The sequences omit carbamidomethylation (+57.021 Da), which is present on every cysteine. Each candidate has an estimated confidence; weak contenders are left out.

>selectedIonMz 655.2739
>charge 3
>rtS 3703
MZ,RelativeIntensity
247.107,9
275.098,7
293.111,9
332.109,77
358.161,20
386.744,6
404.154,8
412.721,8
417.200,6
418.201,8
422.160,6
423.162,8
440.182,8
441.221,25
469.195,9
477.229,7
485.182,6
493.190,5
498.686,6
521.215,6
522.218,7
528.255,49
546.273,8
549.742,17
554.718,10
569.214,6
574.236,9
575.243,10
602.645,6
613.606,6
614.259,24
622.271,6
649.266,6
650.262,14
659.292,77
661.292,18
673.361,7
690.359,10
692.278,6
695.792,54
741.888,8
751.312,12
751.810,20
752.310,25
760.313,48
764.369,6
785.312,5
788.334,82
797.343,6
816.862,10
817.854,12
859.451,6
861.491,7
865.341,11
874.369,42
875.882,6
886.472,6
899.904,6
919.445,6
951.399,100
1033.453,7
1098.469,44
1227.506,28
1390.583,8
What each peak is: {"y3 +HER": 441.221, "y4 +S": 528.255, "y7 +FEM[Oxidation]": 951.399, "y8 +F": 1098.469, "y8++": 549.742, "y9 +E": 1227.506, "y9++": 614.259, "y10 +Y": 1390.583, "y10++": 695.792, "y11++ +E": 760.313, "y12++ +I": 816.862, "y13++ +D": 874.369, "b3 +SED": 332.109, "b5 +IE": 574.236, "y11-H2O++": 751.312, "precursor-H2O+++": 649.266, "internal-EDI": 358.161, "internal-YEF": 440.182, "y11-H2O++ isotope": 751.810, "y11-H2O++ 2nd isotope": 752.310}
Peptide matches: {"SEDIEYEFFEM[Oxidation]SHER": 0.99}
Mods: oxidation on M11; Molecular formula: C85H118N20O32S; Mass error: +2.9 ppm; Neutral mass: 1962.800 Da; Order not shown by the fragments: S1-E2, F9-M11, H13-R15

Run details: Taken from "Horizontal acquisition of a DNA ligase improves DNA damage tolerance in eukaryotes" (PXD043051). The sample originates from Adineta vaga. Conditions of this sample: material: whole animal soluble protein extract. Enzyme: trypsin. MS instrument: timsTOF Pro.